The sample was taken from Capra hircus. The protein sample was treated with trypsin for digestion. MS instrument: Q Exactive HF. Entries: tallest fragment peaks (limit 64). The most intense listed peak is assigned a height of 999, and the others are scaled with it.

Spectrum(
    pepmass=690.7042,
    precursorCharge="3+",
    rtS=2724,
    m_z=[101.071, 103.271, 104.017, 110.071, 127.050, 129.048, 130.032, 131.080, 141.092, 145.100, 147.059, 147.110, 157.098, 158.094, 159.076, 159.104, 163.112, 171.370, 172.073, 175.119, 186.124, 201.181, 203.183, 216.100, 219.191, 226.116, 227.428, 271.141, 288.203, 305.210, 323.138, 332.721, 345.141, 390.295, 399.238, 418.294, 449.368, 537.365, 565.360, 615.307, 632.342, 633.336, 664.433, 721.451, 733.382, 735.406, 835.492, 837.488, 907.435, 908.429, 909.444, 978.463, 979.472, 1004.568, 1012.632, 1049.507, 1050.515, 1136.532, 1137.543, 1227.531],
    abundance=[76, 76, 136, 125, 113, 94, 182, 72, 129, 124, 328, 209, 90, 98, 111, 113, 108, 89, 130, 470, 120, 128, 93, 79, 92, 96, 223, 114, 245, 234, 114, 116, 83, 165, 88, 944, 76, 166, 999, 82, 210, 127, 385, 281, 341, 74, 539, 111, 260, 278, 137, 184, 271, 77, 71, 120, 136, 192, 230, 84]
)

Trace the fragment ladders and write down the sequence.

Charge 3+ and m/z 690.7042 put the neutral mass of the precursor at 2069.091 Da.

For the y series, read from the C-terminus and start from water plus a proton (19.018):
y1 175.119: +156.101 = R
y2 288.203: +113.084 = L/I
y(n) 632.342: +344.139 = an open gap
y(n) 733.382: +101.040 = T
y(n) 907.435: +174.053 = tentatively S + S
y(n) 978.463: +71.028 = A
y(n) 1049.507: +71.044 = A
y(n) 1136.532: +87.025 = S
Remainder from the last y ion to MH+: 933.57 = an open gap

From a start of one proton (1.007), the b ions read from the N-terminal end:
b1 418.294: +417.287 = L/I with the terminal +304.21
b2 565.360: +147.066 = F
b3 664.433: +99.073 = V
b4 721.451: +57.018 = G
b5 835.492: +114.041 = N

Between the cleavages of b 835.492 and y 1136.532, by the precursor mass: 99.08 = V

The steps fix (+304.21)-LFVGNVSAA<gap 174.053>T<gap 344.139>LR, where a mass stands for residues that they leave open. Read L as L or I.

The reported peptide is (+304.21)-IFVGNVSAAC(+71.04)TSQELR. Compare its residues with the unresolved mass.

C(+71.04) weighs 174.046, for the gap of 174.053.
SQE weighs 344.133, for the gap of 344.139.
The peptide's calculated mass is 2069.088 Da.

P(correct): 0.90
Fragment matches: 101.07: Q immonium | 131.08: int. SA-28 | 157.10: int. VG | 158.09: y_1-17 | 159.08: int. SA | 172.07: int. GN | 175.12: y_1 | 271.14: int. VGN | 288.20: y_2 | 305.21: whole tag | 345.14: int. SQE | 390.30: a_1 | 399.24: y_3-18 | 418.29: b_1 | 537.37: a_2 | 565.36: b_2 | 615.31: y_5-17 | 632.34: y_5 | 664.43: b_3 | 721.45: b_4 | 733.38: y_6 | 835.49: b_5 | 907.44: y_7 | 978.46: y_8 | 1004.57: b_7-17 | 1049.51: y_9 | 1050.52: y_9 isotope | 1136.53: y_10 | 1137.54: y_10 isotope